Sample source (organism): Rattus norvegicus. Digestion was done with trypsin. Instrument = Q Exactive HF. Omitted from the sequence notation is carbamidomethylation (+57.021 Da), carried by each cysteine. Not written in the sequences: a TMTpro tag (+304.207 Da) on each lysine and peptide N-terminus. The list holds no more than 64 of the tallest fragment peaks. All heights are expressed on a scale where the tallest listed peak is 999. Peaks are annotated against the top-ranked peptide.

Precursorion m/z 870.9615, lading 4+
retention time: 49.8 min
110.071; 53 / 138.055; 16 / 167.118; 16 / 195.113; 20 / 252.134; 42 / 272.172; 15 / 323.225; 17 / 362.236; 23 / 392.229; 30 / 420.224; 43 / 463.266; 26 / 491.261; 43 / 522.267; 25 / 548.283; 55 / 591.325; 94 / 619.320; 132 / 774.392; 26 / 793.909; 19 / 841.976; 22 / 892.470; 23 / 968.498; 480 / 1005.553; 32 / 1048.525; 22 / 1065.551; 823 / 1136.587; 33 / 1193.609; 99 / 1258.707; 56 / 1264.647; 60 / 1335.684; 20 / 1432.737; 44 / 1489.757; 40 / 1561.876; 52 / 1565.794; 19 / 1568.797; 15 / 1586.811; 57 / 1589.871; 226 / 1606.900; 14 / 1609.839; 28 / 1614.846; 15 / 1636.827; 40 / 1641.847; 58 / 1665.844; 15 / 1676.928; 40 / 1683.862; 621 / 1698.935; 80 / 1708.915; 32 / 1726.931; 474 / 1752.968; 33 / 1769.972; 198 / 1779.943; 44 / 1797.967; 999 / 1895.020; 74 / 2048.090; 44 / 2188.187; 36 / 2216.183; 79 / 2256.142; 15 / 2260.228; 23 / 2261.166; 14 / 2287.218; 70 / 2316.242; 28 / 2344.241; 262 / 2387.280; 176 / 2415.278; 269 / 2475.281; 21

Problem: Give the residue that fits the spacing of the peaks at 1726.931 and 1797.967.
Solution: The spacing comes out at 71.036. That corresponds to alanine (A), residue mass 71.037.

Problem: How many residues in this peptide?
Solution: The peptide is 33 residues long.

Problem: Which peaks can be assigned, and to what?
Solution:
- 272.172: y2 +PR
- 774.392: y7
- 968.498: y9 +PP
- 1065.551: y10 +P
- 1136.587: y11 +A
- 1193.609: y12 +G
- 1264.647: y13 +A
- 1335.684: y14 +A
- 1432.737: y15 +P
- 1489.757: y16 +G
- 1586.811: y17 +P
- 793.909: y17^2
- 1683.862: y18 +P
- 362.236: b1 +G
- 892.470: b7
- 1005.553: b8 +L
- 1258.707: b10 +PR
- 1589.871: b13 +PPH
- 1726.931: b14 +H
- 1797.967: b15 +A
- 1895.020: b16 +P
- 1048.525: y10-17
- 1568.797: y17-18
- 1665.844: y18-18
- 1708.915: b14-18
- 1779.943: b15-18
- 1561.876: a13
- 1698.935: a14
- 1769.972: a15
- 167.118: int(PP-28)
- 195.113: int(PP)
- 252.134: int(PPG)
- 420.224: int(PPGPA)
- 491.261: int(PPGPAA)
- 110.071: imm(H)

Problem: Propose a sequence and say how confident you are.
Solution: GPSSSATLPRPPHHAPPGPAAGAPPPGCATLPR (confidence 99%)

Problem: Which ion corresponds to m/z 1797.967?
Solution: m/z 1797.967: b15, the first 15 residues (GPSSSATLPRPPHHA), charge 1+.

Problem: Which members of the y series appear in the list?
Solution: y2, y7, y9, y10, y11, y12, y13, y14, y15, y16, y17 and y18.

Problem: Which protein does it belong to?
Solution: Proline-rich transmembrane protein 1 (Prrt1, Q6MG82), residues 74 to 106.

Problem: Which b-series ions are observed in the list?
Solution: b1, b7, b8, b10, b13, b14, b15 and b16.